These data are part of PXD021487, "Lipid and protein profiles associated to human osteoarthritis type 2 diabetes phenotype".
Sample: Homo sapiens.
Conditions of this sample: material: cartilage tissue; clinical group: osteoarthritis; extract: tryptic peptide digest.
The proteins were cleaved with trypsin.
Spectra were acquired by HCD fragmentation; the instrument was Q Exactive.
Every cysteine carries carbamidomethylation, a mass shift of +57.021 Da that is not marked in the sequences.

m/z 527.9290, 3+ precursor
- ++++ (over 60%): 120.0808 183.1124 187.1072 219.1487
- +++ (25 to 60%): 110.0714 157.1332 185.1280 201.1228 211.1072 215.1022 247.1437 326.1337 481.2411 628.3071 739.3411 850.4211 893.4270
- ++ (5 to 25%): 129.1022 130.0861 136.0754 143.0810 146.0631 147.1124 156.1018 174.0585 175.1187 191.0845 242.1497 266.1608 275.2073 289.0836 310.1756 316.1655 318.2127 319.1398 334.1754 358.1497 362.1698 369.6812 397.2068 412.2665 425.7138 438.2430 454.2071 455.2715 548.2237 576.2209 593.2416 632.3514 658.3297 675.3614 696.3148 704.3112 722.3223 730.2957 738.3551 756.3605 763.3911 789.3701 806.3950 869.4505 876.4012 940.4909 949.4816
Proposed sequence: no reliable match
Measured neutral mass: 1580.765 Da